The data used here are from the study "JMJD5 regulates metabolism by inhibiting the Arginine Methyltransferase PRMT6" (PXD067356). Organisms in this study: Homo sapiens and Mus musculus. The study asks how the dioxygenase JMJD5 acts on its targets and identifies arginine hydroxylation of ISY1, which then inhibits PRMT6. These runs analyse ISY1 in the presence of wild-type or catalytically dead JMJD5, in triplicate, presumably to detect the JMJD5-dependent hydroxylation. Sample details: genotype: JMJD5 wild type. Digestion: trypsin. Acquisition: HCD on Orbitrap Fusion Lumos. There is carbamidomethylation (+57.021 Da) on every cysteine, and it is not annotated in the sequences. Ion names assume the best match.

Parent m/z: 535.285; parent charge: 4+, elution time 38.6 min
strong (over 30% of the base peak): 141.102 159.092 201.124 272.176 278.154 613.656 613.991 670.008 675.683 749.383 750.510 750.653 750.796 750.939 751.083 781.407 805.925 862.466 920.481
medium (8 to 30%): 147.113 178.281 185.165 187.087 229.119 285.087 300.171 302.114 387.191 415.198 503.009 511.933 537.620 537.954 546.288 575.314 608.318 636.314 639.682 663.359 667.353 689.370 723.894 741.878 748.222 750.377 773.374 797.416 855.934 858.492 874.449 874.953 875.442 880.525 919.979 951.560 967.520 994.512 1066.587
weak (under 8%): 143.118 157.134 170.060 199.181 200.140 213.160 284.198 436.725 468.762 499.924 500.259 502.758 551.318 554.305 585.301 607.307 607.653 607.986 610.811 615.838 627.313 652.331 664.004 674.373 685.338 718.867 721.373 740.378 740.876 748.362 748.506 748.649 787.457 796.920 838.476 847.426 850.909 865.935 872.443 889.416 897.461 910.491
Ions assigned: 147.113 -> y1 +K; 278.154 -> y2 +M; 636.314 -> y5 +SRD; 773.374 -> y6 +H; 387.191 -> y6++; 872.443 -> y7 +V; 436.725 -> y7++; 663.359 -> y11++; 749.383 -> y13++ +GD; 499.924 -> y13+++; 805.925 -> y14++ +L; 537.620 -> y14+++; 862.466 -> y15++ +I; 575.314 -> y15+++; 919.979 -> y16++ +D; 613.656 -> y16+++; 675.683 -> y17+++ +W; 300.171 -> b2 +IW; 415.198 -> b3 +D; 967.520 -> y8-H2O; 740.378 -> y13-H2O++; 740.876 -> y13-NH3++; 796.920 -> y14-H2O++; 797.416 -> y14-NH3++; 674.373 -> b12-H2O++; 272.176 -> a2; 284.198 -> internal-ILG; 159.092 -> imm. W; 500.259 -> y13+++ iso1; 537.954 -> y14+++ iso1; 613.991 -> y16+++ iso1; 920.481 -> y16++ iso1
Top hit: IWDILGDRPSLVHSRDMK
Estimated confidence: 99%
Next best: none
Calculated monoisotopic mass: 2137.1102 Da
Explained intensity: 44%
Bond coverage: 11 of 17
Protein: Periodic tryptophan protein 1 homolog (PWP1, Q13610)
Position in protein: 412-429
Order taken from the database: G6-D7, R8-L11, S14-D16